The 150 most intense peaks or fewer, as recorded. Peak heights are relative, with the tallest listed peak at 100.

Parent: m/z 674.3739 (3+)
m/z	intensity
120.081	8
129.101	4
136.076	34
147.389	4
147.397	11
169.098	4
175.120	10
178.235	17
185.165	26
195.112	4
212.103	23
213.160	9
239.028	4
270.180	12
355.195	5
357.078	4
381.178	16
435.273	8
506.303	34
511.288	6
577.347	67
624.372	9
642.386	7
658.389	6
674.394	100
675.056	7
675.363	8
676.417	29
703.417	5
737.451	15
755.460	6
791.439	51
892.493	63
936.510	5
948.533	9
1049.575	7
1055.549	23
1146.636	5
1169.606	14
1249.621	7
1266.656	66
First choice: LVGLSATLPNYTDVAAFLR (99%)
Modified residues: none
Intensity explained: 70%
Bond coverage: 13 of 18
Stretches of unproven order: L1-V2, L4-T7, F17-L18
Interpreted peaks: 577.347 is y5; 1266.656 is y11; 892.493 is y8; 791.439 is y7; 136.076 is immonium Y; 506.303 is y4; 676.417 is y6; 185.165 is a2; 212.103 is internal-PN; 1055.549 is y9; 737.451 is b8-H2O; 1169.606 is y10; 270.180 is b3; 175.120 is y1; 213.160 is b2; 624.372 is b7-H2O; 948.533 is b10-H2O; 435.273 is y3; 120.081 is immonium F; 642.386 is b7; 1249.621 is y11-NH3; 755.460 is b8

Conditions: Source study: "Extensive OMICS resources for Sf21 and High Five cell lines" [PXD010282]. Organisms in this study: Spodoptera frugiperda and Trichoplusia ni. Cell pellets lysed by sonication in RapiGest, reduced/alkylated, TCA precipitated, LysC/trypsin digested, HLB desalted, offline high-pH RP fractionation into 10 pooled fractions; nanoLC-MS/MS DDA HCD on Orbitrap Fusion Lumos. Sample details: strain: High Five; material: cells; extract: tryptic peptides, high pH reversed-phase prefractionated; method: MaxQuant Andromeda peak list, HCD FTMS. Digestion of the proteins employed trypsin. Charge deconvolution was applied to those fragments whose charge was readable.